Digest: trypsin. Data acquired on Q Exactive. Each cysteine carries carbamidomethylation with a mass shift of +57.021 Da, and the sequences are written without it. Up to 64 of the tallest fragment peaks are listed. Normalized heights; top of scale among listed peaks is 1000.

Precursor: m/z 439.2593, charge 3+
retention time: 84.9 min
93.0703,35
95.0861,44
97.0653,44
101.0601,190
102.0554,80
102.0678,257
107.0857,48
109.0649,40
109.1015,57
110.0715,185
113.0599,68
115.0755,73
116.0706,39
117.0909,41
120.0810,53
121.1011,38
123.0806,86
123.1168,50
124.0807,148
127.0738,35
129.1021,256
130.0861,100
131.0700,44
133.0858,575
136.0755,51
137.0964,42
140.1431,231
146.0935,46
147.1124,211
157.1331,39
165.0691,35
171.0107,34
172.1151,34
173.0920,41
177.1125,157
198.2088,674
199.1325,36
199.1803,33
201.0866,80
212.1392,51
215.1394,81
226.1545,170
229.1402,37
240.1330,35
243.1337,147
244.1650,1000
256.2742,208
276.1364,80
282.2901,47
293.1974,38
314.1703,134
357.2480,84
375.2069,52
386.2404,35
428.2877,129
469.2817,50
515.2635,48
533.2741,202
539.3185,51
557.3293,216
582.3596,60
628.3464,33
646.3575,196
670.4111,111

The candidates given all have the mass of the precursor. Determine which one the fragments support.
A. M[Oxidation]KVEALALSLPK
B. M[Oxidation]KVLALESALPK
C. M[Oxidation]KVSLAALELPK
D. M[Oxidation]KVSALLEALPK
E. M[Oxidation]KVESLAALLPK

D
b and y ions matched in the spectrum: 5 for A, 6 for B, 7 for C, 10 for D and 5 for E.

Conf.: 0.99
Identified fragments: 244.1650 y2 | 129.1021 y1-H2O | 557.3293 y5 | 147.1124 y1 | 533.2741 b5 | 646.3575 b6 | 226.1545 y2-H2O | 314.1703 int. LEA | 428.2877 y4 | 670.4111 y6 | 130.0861 y1-NH3 | 357.2480 y3 | 276.1364 b2 | 102.0554 immonium E | 582.3596 b6-CH4SO | 375.2069 b3 | 212.1392 b2-CH4SO | 539.3185 y5-H2O | 515.2635 b5-H2O | 386.2404 int. KVSA | 628.3464 b6-H2O